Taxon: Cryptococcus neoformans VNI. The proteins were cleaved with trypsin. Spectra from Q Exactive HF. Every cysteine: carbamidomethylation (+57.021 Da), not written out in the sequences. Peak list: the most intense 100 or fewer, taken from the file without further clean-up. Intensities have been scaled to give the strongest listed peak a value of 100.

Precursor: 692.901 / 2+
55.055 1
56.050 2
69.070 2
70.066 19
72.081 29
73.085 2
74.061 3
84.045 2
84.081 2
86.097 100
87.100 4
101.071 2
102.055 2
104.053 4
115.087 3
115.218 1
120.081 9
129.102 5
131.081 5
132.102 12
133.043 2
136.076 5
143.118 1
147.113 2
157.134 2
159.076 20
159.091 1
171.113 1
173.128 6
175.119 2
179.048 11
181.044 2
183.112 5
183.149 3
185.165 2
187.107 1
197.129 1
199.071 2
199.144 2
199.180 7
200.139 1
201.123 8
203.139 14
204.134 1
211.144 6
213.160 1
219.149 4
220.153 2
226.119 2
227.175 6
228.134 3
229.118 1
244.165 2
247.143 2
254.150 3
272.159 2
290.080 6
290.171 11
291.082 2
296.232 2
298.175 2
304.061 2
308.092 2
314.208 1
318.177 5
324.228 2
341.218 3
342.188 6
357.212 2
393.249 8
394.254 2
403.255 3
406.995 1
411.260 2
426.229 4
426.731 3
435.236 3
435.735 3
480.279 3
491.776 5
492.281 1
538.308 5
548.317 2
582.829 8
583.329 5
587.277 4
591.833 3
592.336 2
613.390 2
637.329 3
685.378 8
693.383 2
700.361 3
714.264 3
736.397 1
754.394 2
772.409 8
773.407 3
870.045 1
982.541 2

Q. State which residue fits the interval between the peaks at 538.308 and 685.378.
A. gap=147.070; residue=phenylalanine (F); residue mass=147.068

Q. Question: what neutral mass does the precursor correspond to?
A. The value is 1383.787 Da, the product of (m/z − 1.00728) and 2.

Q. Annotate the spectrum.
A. 70.066: immonium P; 72.081: immonium V; 73.085: immonium V isotope; 84.045: immonium Q-NH3; 86.097: immonium L/I; 87.100: immonium L/I isotope; 101.071: immonium Q; 120.081: immonium F; 131.081: int. SA-CO; 132.102: y1; 159.076: int. SA; 173.128: int. IS-CO; 183.112: int. IS-H2O; 183.149: int. PL-CO; 197.129: int. PV; 199.180: int. LI-CO; 201.123: int. IS; 203.139: y2; 211.144: int. PL; 219.149: int. VF-CO; 226.119: int. QP; 227.175: int. LI; 247.143: int. VF; 272.159: y3-H2O; 290.171: y3; 298.175: int. SPL; 314.208: int. LIS; 324.228: int. PLI; 342.188: b3; 403.255: y4; 411.260: int. SPLI; 426.229: b8-H2O²⁺; 426.731: b8-H2O²⁺ isotope; 435.236: b8²⁺; 435.735: b8²⁺ isotope; 491.776: b9²⁺; 492.281: b9²⁺ isotope; 538.308: b5; 548.317: b10²⁺; 582.829: b11-H2O²⁺; 583.329: b11-H2O²⁺ isotope; 591.833: b11²⁺; 592.336: b11²⁺ isotope; 613.390: y6; 685.378: b6; 754.394: b7-H2O; 772.409: b7; 773.407: b7 isotope; 982.541: b9

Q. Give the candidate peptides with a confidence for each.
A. RGQPVFSPLISAL [99%]

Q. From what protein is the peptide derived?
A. Transketolase (CNAG_07445, J9VL23), residues 670 to 682.